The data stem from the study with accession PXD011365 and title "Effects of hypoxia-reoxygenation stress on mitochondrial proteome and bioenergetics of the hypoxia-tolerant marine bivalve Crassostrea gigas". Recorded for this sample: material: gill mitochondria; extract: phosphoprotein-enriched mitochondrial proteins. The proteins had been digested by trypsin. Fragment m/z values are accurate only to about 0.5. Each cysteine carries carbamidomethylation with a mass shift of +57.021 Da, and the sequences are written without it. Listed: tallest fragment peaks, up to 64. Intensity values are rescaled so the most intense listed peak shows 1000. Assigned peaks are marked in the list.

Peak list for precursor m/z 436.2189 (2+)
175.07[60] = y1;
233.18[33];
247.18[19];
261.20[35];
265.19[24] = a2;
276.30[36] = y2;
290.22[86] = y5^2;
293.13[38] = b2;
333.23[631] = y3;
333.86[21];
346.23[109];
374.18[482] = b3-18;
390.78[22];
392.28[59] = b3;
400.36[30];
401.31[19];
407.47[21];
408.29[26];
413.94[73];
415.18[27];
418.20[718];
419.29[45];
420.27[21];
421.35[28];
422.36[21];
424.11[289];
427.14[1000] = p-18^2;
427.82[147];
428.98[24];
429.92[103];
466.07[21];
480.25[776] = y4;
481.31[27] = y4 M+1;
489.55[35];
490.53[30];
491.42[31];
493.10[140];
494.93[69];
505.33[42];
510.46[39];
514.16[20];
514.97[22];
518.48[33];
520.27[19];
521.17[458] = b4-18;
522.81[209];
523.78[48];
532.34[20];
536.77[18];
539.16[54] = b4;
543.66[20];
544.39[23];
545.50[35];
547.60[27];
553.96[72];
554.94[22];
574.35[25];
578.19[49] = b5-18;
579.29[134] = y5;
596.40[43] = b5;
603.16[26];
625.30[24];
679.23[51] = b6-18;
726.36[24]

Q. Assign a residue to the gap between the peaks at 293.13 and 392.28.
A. The separation is 99.15, consistent with valine (V) at residue mass 99.07.

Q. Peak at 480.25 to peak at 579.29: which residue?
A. A gap of 99.04 fits valine (V), residue mass 99.07.

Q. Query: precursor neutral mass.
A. (m/z − 1.00728) × 2 = 870.423 Da.

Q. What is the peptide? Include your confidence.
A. EYVFGTR
Match confidence: 0.99